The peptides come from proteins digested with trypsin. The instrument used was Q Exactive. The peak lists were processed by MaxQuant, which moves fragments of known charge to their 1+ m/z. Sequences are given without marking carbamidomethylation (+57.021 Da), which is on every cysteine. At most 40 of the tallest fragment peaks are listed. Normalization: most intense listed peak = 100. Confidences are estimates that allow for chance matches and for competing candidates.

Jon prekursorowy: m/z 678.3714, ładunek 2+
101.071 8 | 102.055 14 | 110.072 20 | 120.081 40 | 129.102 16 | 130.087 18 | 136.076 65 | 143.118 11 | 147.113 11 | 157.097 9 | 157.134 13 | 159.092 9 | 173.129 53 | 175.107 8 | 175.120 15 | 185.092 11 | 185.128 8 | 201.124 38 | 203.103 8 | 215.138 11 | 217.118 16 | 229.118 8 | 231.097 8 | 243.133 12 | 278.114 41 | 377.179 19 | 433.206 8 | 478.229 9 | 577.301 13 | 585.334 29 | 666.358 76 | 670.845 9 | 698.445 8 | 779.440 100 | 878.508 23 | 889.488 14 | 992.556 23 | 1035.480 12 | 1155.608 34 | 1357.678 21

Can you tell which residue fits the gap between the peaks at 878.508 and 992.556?
The two peaks differ by 114.048; this matches asparagine (N), residue mass 114.043.

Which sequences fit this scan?
1. SIYNVIGTIYGR, high

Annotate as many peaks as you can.
y1 = 175.120 | y6 = 666.358 | y7 = 779.440 | y8 = 878.508 | y9 = 992.556 | y10 = 1155.608 | b2 = 201.124 | b4 = 478.229 | b5 = 577.301 | a2 = 173.129 | int TI = 215.138 | int YN = 278.114 | imm(Y) = 136.076

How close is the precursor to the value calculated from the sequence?
Calc. m/z 678.3695, error +2.8 ppm.